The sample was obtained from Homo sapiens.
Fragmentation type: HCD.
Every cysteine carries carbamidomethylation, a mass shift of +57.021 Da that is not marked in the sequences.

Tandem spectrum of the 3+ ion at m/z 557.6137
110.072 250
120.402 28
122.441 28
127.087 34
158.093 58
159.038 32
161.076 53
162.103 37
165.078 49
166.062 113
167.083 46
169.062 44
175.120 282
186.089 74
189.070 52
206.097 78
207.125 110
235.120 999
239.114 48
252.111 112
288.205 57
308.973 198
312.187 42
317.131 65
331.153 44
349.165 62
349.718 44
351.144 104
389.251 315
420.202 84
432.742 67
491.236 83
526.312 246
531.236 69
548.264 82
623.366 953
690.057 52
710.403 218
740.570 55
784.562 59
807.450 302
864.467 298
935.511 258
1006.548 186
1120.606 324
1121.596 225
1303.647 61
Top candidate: MGQPHNAAGPSPHTLR
Confidence in the match: almost certain
Modifications: none | Precursor mass error: +5.1 ppm | Backbone bonds with an ion: 13 of 15 | Measured neutral mass: 1669.819 Da
Peaks accounted for: 175.120 is y1, 288.205 is y2, 389.251 is y3, 526.312 is y4, 623.366 is y5, 312.187 is y5++, 710.403 is y6, 807.450 is y7, 864.467 is y8, 432.742 is y8++, 935.511 is y9, 1006.548 is y10, 1120.606 is y11, 189.070 is b2, 317.131 is b3, 158.093 is y1-NH3, 161.076 is a2, 186.089 is int. GQ, 207.125 is int. PH-CO, 235.120 is int. PH, 239.114 is int. HT, 252.111 is int. HN, 349.165 is int. PHN, 420.202 is int. GQPH, 491.236 is int. PHNAA, 548.264 is int. PHNAAG, 110.072 is immonium H